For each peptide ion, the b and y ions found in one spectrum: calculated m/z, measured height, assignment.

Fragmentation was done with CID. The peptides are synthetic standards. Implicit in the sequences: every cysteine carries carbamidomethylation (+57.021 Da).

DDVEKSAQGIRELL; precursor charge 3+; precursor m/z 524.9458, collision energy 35
231.06 17 b2
245.19 2 y2
322.21 2 y5++
330.13 12 b3
350.72 7 y6++
373.17 2 b7++
374.23 1 y3
414.75 14 y7++
437.20 12 b8++
450.27 3 y8++
459.17 10 b4
530.33 9 y4
557.83 10 y10++
587.27 2 b5
600.30 6 b11++
622.35 70 y11++
643.41 8 y5
664.83 27 b12++
671.89 83 y12++
674.30 12 b6
700.44 33 y6
721.37 100 b13++
729.40 3 y13++
745.34 10 b7
828.49 2 y7
873.39 3 b8
930.42 2 b9

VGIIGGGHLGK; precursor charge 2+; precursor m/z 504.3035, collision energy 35
147.11 1 y1
157.10 2 b2
204.13 6 y2
270.18 30 b3
317.22 5 y3
369.72 11 y8++
383.27 12 b4
402.74 1 b9++
426.26 17 y9++
440.29 7 b5
454.28 1 y4
454.77 25 y10++
497.31 2 b6
511.30 2 y5
568.32 21 y6
625.34 100 y7
691.39 6 b8
738.43 53 y8
804.47 14 b9
851.51 2 y9
861.49 5 b10
908.53 2 y10

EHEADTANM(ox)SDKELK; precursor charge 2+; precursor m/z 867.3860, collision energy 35
267.11 7 b2
396.15 14 b3
517.33 43 y4
582.22 36 b5
683.26 14 b6
719.39 21 y6
734.34 43 y13++
754.30 14 b7
794.33 86 b14++
802.86 100 y14++
980.47 29 y8
1051.51 21 y9
1102.41 7 b10
1152.56 93 y10
1217.44 36 b11
1267.58 21 y11
1338.62 21 y12
1467.66 14 y13

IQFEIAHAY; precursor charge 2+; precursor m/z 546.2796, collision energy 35
182.08 5 y1
242.15 33 b2
253.12 2 y2
389.22 6 b3
390.18 8 y3
420.22 2 b7++
455.74 9 b8++
461.21 12 y4
489.74 9 y8++
518.26 33 b4
574.30 10 y5
631.34 5 b5
702.38 3 b6
703.34 14 y6
839.44 3 b7
850.41 100 y7
910.48 4 b8
978.47 2 y8